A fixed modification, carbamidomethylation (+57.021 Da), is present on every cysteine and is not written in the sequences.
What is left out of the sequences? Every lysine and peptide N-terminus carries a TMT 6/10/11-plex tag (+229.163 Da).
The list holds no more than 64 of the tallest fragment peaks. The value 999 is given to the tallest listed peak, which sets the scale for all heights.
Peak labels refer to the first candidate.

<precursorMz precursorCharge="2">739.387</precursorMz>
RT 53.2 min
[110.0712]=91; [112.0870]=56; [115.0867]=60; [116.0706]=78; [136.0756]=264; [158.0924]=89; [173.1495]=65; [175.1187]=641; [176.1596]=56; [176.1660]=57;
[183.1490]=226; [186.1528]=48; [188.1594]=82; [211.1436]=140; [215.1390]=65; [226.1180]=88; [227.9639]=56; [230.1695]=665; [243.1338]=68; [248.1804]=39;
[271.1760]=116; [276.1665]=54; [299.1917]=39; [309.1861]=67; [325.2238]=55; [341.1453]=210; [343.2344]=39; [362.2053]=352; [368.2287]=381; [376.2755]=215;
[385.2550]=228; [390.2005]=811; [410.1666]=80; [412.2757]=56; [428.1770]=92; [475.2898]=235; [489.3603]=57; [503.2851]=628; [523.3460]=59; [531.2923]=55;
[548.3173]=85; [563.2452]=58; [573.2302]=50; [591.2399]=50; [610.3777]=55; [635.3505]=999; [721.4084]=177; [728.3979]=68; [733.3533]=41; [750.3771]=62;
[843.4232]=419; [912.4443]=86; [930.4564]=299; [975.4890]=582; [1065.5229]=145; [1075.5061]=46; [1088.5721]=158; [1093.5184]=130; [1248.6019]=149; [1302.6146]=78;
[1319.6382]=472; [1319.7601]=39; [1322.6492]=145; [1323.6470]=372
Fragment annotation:
- 175.12: y1+ +R
- 385.26: y3+ +PI
- 548.32: y4+ +Y
- 635.35: y5+ +S
- 750.38: y6+ +D
- 975.49: y8+ +PQ
- 1088.57: y9+ +L
- 390.20: b1+ +C
- 503.29: b2+ +L
- 728.40: b4+ +PQ
- 843.42: b5+ +D
- 930.46: b6+ +S
- 1093.52: b7+ +Y
- 158.09: y1-NH3+
- 271.18: y2-NH3+
- 368.23: y3-NH3+
- 531.29: y4-NH3+
- 733.35: y6-NH3+
- 912.44: b6-H2O+
- 1075.51: b7-H2O+
- 362.21: a1+
- 475.29: a2+
- 1065.52: a7+
- 183.15: int. LP-CO
- 211.14: int. LP
- 226.12: int. PQ
- 341.15: int. PQD
- 428.18: int. PQDS
- 591.24: int. PQDSY
- 112.09: immonium R-NH3
- 136.08: immonium Y
- 230.17: tag ion
Peptide: CLPQDSYPIR (high, 99%)
Modifications: only the fixed ones | Matched intensity: 73% | Cleavages seen: 7 of 9 | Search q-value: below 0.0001 | From protein: Vinculin (Vinc, O46037) | Protein positions: 312-321 | Taxon: Drosophila melanogaster | Order not fixed by the main ion series: P3-Q4, P8-I9

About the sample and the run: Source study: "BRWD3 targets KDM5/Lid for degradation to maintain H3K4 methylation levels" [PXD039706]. The sample originates from Drosophila melanogaster. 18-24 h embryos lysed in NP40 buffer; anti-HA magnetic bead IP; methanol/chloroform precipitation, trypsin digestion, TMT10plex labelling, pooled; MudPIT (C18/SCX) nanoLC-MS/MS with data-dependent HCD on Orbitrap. Recorded for this sample: material: embryos; time: 18-24 h after egg laying; extract: anti-HA immunoprecipitation; mixed conditions: BRWD3-HA IP and Oregon-R control IP, 3 replicates each. The protease here was trypsin. Acquisition details: instrument Orbitrap Fusion, fragmentation HCD.